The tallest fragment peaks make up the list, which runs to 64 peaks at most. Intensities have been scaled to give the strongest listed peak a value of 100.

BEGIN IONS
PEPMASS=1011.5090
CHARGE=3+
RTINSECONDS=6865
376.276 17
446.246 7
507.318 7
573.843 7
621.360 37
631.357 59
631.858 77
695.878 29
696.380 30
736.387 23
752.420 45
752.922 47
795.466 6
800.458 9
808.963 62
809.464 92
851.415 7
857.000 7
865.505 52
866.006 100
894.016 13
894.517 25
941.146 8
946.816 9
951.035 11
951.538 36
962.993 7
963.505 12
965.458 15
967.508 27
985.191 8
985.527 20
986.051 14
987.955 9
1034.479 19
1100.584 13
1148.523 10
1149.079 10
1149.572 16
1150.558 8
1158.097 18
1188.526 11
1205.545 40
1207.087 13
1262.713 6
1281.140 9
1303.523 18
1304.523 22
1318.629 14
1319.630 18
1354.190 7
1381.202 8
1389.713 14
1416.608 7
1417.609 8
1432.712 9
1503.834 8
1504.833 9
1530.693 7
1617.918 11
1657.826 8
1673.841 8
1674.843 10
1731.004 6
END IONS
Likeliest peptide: [TMT6plex]-SELTK[TMT6plex]EDEILLGNS[Phospho]NDDNMK[TMT6plex]
Est. probability: 0.99
Modifications: a TMT 6/10/11-plex tag on the N-terminus, a TMT 6/10/11-plex tag on K5, phosphorylation on S14 and a TMT 6/10/11-plex tag on K20
Calculated mass: 3031.5029 Da
Intensity explained: 75%
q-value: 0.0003
From protein: Uncharacterized protein (PF3D7_0706500, C0H4L6)
Organism: Plasmodium falciparum
Measured neutral mass: 3031.505 Da
Residues the ladder does not order: S1-E2, L3-E6
Peaks accounted for: 376.276 y(1), 446.246 b(2), 507.318 y(2), 573.843 b(6)(2+), 621.360 y(3), 631.357 b(7)(2+), 631.858 b(7)(2+) isotope, 695.878 b(8)(2+), 696.380 b(8)(2+) isotope, 736.387 y(4), 752.420 b(9)(2+), 752.922 b(9)(2+) isotope, 808.963 b(10)(2+), 809.464 b(10)(2+) isotope, 851.415 y(5), 865.505 b(11)(2+), 866.006 b(11)(2+) isotope, 894.016 b(12)(2+), 894.517 b(12)(2+) isotope, 951.035 b(13)(2+), 965.458 y(6), 1034.479 y(7)-H3PO4, 1148.523 y(8)-H3PO4, 1149.079 b(16)(2+), 1149.572 b(16)(2+) isotope, 1205.545 y(9)-H3PO4, 1303.523 y(9), 1304.523 y(9) isotope, 1318.629 y(10)-H3PO4, 1319.630 y(10)-H3PO4 isotope, 1416.608 y(10), 1417.609 y(10) isotope, 1503.834 b(9), 1504.833 b(9) isotope, 1673.841 y(13)-H3PO4, 1674.843 y(13)-H3PO4 isotope

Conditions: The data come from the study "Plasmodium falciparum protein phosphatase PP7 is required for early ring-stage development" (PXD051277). Sample species: Plasmodium falciparum 3D7. Enzyme: trypsin. The spectra come from Orbitrap Eclipse, and fragmentation was by CID.